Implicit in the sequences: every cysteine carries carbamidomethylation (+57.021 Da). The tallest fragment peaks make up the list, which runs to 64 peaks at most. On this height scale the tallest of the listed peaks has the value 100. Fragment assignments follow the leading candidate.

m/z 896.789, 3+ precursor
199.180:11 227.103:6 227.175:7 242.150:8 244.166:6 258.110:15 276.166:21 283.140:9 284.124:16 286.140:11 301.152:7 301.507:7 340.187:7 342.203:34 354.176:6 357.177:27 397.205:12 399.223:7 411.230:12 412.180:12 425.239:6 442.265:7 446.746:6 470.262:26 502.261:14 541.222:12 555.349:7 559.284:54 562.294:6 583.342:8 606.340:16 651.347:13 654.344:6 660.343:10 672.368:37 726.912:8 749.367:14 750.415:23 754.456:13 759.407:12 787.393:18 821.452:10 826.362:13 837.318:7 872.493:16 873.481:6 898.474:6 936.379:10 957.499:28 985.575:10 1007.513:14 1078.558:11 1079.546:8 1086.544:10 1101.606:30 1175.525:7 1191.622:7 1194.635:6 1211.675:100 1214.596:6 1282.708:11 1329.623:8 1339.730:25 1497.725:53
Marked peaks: y2 +TR (276.17) | y4 +PE (502.26) | y5 +G (559.28) | y6 +I (672.37) | y7 +D (787.39) | y9 +GL (957.50) | y10 +E (1086.54) | y11 +Q (1214.60) | y12 +D (1329.62) | y14 +PA (1497.73) | y14++ (749.37) | b4 (354.18) | b7 +PTV (651.35) | b8 +V (750.42) | b9 +A (821.45) | b11 +AD (1007.51) | b12 +A (1078.56) | b13 +I (1191.62) | internal VAA (242.15) | internal AAD (258.11) | internal PAN (283.14) | internal PAD (284.12) | internal GLD (286.14) | internal LDI (342.20) | internal VAAD (357.18) | internal GLDI (399.22) | internal PADQ (412.18) | internal PADQE (541.22)
ID: APANPTVVAADAIPADQEGLDIGPETR
Probability correct: 99%
Modifications: none; Calculated monoisotopic mass: 2687.3402 Da; Share of listed intensity explained: 52%; Cleavages seen: 16 of 26; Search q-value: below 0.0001; Neutral mass: 2687.345 Da; Order taken from the database: A1-N4, P5-V7, A10-D11, P14-A15, G19-L20, P24-E25, T26-R27

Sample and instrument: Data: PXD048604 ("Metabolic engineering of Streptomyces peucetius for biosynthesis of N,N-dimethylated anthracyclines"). The sample was taken from Streptomyces peucetius subsp. caesius. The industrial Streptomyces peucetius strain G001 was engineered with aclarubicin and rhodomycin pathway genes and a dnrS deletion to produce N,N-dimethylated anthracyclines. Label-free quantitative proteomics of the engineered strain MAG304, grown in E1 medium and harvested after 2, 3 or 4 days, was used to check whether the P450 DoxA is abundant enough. Protein cleavage by trypsin. Mass spectrometer Q Exactive HF, fragmentation HCD.